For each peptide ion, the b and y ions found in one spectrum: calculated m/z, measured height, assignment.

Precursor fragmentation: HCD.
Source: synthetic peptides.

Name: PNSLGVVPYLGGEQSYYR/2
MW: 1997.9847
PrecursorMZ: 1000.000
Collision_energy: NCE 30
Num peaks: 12
175.119 5 y_1
212.103 15 b_2
299.135 26 b_3
412.219 8 b_4
469.241 6 b_5
568.309 27 b_6
667.377 16 b_7
959.422 14 y_8
1072.506 5 y_9
1332.622 100 y_11
1431.690 22 y_12
1587.780 12 y_14

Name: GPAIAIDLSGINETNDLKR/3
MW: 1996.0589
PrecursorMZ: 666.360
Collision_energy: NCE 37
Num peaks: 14
155.081 87 b_2
175.119 42 y_1
226.119 100 b_3
339.203 17 b_4
416.298 20 y_3
623.823 8 y_11++
638.351 10 b_7
645.368 11 y_5
746.416 29 y_6
829.939 11 y_15++
875.458 27 y_7
989.501 70 y_8
1159.607 22 y_10
1246.639 40 y_11

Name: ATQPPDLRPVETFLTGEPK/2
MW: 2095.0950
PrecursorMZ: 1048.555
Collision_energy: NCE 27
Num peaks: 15
147.113 14 y_1
244.166 100 y_2
430.230 15 y_4
531.277 17 y_5
610.283 13 b_6
726.878 14 b_13++
743.917 73 y_13++
898.483 94 y_16++
926.976 13 b_17++
1305.680 17 b_12
1486.826 18 y_13
1565.832 18 b_14
1666.880 18 b_15
1795.959 15 y_16
1852.944 90 b_17

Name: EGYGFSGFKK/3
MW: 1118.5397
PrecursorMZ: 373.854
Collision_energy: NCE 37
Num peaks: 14
147.113 33 y_1
187.071 3 b_2
211.642 2 y_3++
240.152 2 y_4++
275.208 58 y_2
283.668 12 y_5++
357.203 5 y_6++
385.713 6 y_7++
407.156 1 b_4
422.276 19 y_3
479.298 39 y_4
566.330 100 y_5
713.398 5 y_6
770.420 16 y_7

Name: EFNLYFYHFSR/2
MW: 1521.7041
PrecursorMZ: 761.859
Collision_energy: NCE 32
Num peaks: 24
175.119 10 y_1
262.151 14 y_2
277.118 28 b_2
355.174 3 y_5++
391.161 47 b_3
409.219 24 y_3
428.709 6 y_6++
504.245 10 b_4
510.240 9 y_7++
546.278 40 y_4
566.782 4 y_8++
623.804 4 y_9++
667.309 2 b_5
697.338 2 y_10++
709.342 56 y_5
814.377 1 b_6
856.410 95 y_6
977.440 1 b_7
1019.473 100 y_7
1114.499 1 b_8
1132.557 24 y_8
1246.600 23 y_9
1261.568 1 b_9
1393.669 1 y_10

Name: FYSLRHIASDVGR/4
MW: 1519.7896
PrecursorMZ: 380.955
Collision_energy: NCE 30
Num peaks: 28
166.108 1 y_3++
175.119 22 y_1
232.140 100 y_2
268.810 1 b_6+++
311.139 6 b_2
331.209 72 y_3
334.182 1 b_5++
359.194 1 b_9+++
359.198 1 y_7++
398.171 3 b_3
402.711 32 b_6++
404.227 3 y_11+++
427.728 1 y_8++
446.236 24 y_4
458.581 5 y_12+++
459.253 7 b_7++
494.772 6 b_8++
505.778 3 y_9++
533.268 47 y_5
538.288 2 b_9++
562.320 9 y_10++
595.801 8 b_10++
604.305 28 y_6
605.836 19 y_11++
667.356 15 b_5
717.389 3 y_7
804.415 33 b_6
854.448 1 y_8

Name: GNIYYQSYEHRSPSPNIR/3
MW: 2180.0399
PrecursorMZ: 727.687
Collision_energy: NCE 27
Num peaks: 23
172.072 34 b_2
175.119 3 y_1
285.156 32 b_3
448.219 6 b_4
463.762 3 y_8++
499.299 1 y_4
532.291 12 y_9++
596.813 6 y_10++
611.282 2 b_5
678.344 10 y_11++
683.383 5 y_6
706.323 2 b_11++
721.860 34 y_12++
739.341 1 b_6
749.839 2 b_12++
770.416 3 y_7
785.890 51 y_13++
798.365 1 b_13++
826.373 1 b_7
867.421 100 y_14++
948.953 90 y_15++
1005.495 12 y_16++
1063.576 1 y_9

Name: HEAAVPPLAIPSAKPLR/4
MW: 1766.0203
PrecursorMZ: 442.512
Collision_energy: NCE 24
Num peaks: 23
175.119 1 y_1
267.109 5 b_2
303.156 7 b_6++
338.146 3 b_3
351.682 2 b_7++
384.740 14 y_7++
388.248 9 y_11+++
408.224 1 b_8++
409.183 24 b_4
420.599 100 y_12+++
441.282 3 y_8++
476.801 8 y_9++
477.301 4 y_14+++
508.251 71 b_5
513.351 1 y_4
533.343 10 y_10++
581.869 52 y_11++
605.304 1 b_6
630.395 14 y_12++
671.420 1 y_6
768.473 24 y_7
881.557 1 y_8
952.594 3 y_9

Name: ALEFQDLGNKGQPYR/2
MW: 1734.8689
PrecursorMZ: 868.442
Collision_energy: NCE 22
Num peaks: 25
175.119 19 y_1
185.128 7 b_2
314.171 18 b_3
435.235 93 y_3
461.239 12 b_4
563.294 13 y_4
589.298 19 b_5
620.315 47 y_5
638.326 12 y_11++
704.325 48 b_6
711.860 100 y_12++
748.410 13 y_6
776.381 73 y_13++
817.409 23 b_7
832.923 6 y_14++
862.453 12 y_7
919.474 55 y_8
988.473 12 b_9
1032.558 65 y_9
1116.568 13 b_10
1147.585 35 y_10
1173.590 4 b_11
1275.644 13 y_11
1301.648 48 b_12
1561.765 4 b_14

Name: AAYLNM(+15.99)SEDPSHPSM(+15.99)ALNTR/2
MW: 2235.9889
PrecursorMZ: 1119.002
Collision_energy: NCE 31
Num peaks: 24
175.119 14 y_1
276.167 9 y_2
306.145 45 b_3
390.210 14 y_3
419.229 9 b_4
503.294 11 y_4
533.272 11 b_5
574.331 14 y_5
613.801 12 y_11++
680.307 8 b_6
779.352 5 y_14++
808.398 6 y_7
852.869 8 y_15++
905.451 100 y_8
909.891 6 y_16++
966.433 8 y_17++
1011.409 14 b_9
1042.510 15 y_9
1047.965 4 y_18++
1195.494 4 b_11
1226.595 74 y_11
1332.552 18 b_12
1341.622 12 y_12
1557.696 8 y_14